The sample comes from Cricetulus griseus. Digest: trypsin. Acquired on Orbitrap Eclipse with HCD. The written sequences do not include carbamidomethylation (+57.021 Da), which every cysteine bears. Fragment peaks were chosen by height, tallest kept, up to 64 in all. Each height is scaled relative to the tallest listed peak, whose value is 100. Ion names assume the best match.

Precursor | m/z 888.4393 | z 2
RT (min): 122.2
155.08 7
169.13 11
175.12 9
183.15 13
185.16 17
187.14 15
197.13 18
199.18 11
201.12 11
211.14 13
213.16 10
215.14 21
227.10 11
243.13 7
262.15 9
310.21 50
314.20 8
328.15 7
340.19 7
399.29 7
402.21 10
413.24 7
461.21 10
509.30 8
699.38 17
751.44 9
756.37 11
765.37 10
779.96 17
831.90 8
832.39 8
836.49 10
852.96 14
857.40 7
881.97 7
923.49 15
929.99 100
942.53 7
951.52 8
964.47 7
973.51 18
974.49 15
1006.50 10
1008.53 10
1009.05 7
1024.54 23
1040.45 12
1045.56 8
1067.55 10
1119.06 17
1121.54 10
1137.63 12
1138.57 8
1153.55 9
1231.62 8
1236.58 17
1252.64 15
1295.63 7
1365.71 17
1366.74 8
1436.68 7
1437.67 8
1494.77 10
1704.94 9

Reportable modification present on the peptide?
No, none.

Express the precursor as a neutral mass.
1774.864 Da [(m/z − 1.00728) × 2].

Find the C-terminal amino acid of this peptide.
V, valine.

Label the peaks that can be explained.
402.21 = y3 +HFV, 699.38 = y6 +PSL, 974.49 = y9 +GSM, 1121.54 = y10 +F, 1236.58 = y11 +D, 1436.68 = y13 +TV, 831.90 = y15++ +PE, 211.14 = b2 +LP, 340.19 = b3 +E, 756.37 = b14++, 183.15 = a2, 1437.67 = y13 isotope

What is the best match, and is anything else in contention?
LPETVDFGSMPSLHFV
Estimated confidence: 99%

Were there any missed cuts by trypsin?
Zero.

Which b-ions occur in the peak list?
b2, b3 and b14.

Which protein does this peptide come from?
G-rich sequence factor 1 (I79_018295, G3I4B6), residues 434 to 449; the same sequence is also encoded elsewhere (other genes: 2).

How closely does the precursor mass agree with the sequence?
A theoretical m/z of 888.4373 puts the error at +2.3 ppm.